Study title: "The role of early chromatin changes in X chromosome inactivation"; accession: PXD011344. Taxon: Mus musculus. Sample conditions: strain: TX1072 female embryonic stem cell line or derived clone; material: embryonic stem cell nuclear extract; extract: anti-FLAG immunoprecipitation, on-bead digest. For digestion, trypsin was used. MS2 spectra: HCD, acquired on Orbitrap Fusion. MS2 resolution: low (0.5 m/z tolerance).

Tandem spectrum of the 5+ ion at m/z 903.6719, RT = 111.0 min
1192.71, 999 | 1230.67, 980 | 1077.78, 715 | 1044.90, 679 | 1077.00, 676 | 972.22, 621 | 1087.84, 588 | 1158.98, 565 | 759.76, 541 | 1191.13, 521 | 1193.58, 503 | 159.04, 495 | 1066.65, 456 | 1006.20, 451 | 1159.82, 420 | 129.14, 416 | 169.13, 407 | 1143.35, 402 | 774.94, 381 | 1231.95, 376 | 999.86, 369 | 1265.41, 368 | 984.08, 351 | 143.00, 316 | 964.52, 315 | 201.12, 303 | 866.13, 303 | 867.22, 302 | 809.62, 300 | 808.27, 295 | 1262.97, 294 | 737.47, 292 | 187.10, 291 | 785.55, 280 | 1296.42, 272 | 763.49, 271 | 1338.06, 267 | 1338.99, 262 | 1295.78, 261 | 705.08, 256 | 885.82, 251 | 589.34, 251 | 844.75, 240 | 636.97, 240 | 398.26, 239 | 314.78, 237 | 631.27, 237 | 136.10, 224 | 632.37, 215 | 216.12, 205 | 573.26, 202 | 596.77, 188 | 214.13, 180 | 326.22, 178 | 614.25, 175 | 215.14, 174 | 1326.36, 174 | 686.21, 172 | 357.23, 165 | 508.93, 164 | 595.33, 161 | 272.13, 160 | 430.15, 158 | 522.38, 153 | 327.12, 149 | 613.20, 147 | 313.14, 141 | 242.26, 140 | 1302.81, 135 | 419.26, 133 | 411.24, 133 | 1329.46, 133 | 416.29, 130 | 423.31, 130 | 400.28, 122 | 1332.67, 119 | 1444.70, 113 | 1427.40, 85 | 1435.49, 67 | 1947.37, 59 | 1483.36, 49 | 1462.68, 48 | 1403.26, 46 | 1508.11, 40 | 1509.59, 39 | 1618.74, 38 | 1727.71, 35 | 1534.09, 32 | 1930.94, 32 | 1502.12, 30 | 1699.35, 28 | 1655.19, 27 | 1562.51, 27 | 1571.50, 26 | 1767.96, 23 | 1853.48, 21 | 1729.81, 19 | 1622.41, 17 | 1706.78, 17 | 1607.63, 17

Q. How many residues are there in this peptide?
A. 39 residues long.

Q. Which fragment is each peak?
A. 272.13 (y2 +PR), 419.26 (y3 +F), 589.34 (y5 +GL), 1143.35 (y9), 705.08 (y11^2+ +HK), 1077.00 (y17^2+), 1444.70 (y23^2+), 1509.59 (y24^2+ +E), 1158.98 (y28^3+), 1192.71 (y29^3+ +T), 143.00 (b2 +AA), 214.13 (b3 +A), 416.29 (b5 +TT), 631.27 (b7 +SQ), 1727.71 (b17), 398.26 (b5-18), 613.20 (b7-18), 614.25 (b7-17), 1338.06 (y21^2+ or y33^3+), 136.10 (imm(Y))

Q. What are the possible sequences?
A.
  AAATTSQPVLTSQQIETIFFKVPELYEIHKEFYDGLFPR	very high

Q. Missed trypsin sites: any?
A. The chain stayed uncut after K21 and K30, which makes 2.

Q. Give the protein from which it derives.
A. Breakpoint cluster region protein (Bcr, Q6PAJ1), residues 528 to 566.

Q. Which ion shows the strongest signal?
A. What appears at m/z 1192.71 is y29^3+, namely the last 29 residues (TSQQIETIFFKVPELYEIHKEFYDGLFPR), charge 3+.